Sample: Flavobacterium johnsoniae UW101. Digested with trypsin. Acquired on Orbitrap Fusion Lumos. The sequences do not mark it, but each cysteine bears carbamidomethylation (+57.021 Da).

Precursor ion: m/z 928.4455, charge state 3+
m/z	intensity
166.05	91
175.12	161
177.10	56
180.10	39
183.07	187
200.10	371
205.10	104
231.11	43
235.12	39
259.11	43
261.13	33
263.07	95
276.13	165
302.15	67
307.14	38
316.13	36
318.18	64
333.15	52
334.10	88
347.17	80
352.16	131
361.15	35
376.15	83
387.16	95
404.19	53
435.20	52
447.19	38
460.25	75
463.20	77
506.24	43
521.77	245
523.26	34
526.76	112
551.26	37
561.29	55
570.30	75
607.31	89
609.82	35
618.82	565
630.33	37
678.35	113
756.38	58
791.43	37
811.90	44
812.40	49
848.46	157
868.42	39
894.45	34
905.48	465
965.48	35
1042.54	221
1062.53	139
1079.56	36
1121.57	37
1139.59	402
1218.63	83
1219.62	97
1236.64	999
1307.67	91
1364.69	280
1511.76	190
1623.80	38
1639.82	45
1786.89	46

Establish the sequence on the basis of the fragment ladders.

Precursor m/z 928.4455, charge 3+, neutral mass 2782.315 Da.

From the C-terminus, the y series, with water plus one proton (19.018) as its origin:
y1 175.12: +156.10 = R
y ion 460.25: +285.13 = possibly E + R, or V + W (order not shown)
y ion 607.31: +147.06 = F
y ion 678.35: +71.04 = A
y ion 791.43: +113.08 = L/I
y ion 848.46: +57.03 = G
y ion 905.48: +57.02 = G
y ion 1042.54: +137.06 = H
y ion 1139.59: +97.05 = P
y ion 1236.64: +97.05 = P
y ion 1307.67: +71.03 = A
y ion 1364.69: +57.02 = G
y ion 1511.76: +147.07 = F
y ion 1639.82: +128.06 = Q
y ion 1786.89: +147.07 = F
From the end of the y ladder to the whole peptide (MH+): 996.43 = residues not identified by this step

b series, read from the N-terminus, starting from a proton (1.007):
b2 200.10: +199.09 = possibly A + Q (order not shown)
b3 347.17: +147.07 = F
b4 404.19: +57.02 = G
b5 551.26: +147.07 = F

From b 551.26, y 1786.89 and the neutral mass: 446.18 = residues not identified by this step

These singly charged ions give only part of the sequence: [199.09]FGF[446.18]FQFGAPPHGGLAF[285.13]R. I and L are not distinguished.

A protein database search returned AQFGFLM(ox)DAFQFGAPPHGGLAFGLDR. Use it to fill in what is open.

AQ weighs 199.096, for the gap of 199.09.
LM(ox)DA weighs 446.184, for the gap of 446.18.
GLD weighs 285.132, for the gap of 285.13.
The whole peptide comes to 2782.333 Da, against 2782.315 measured.

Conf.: 0.99
Peak labels:
* 175.12 = y1
* 177.10 = int. FG-CO
* 183.07 = b2-NH3
* 200.10 = b2
* 205.10 = int. FG
* 235.12 = int. PH
* 261.13 = int. LM(ox)
* 263.07 = int. M(ox)D
* 276.13 = int. QF
* 318.18 = int. GFL
* 333.15 = int. QFG
* 334.10 = int. M(ox)DA
* 347.17 = b3
* 352.16 = int. FGF
* 376.15 = int. LM(ox)D
* 387.16 = b4-NH3
* 404.19 = b4
* 447.19 = int. LM(ox)DA
* 460.25 = y4
* 521.77 = y10++
* 523.26 = a5
* 551.26 = b5
* 561.29 = y11-H2O++
* 570.30 = y11++
* 607.31 = y5
* 609.82 = y12-H2O++
* 618.82 = y12++
* 678.35 = y6
* 756.38 = y15++
* 791.43 = y7
* 811.90 = y16-NH3++
* 812.40 = y16-NH3++ iso1
* 848.46 = y8
* 905.48 = y9
* 1042.54 = y10
* 1121.57 = y11-H2O
* 1139.59 = y11
* 1218.63 = y12-H2O
* 1219.62 = y12-NH3
* 1236.64 = y12
* 1307.67 = y13
* 1364.69 = y14
* 1511.76 = y15
* 1639.82 = y16
* 1786.89 = y17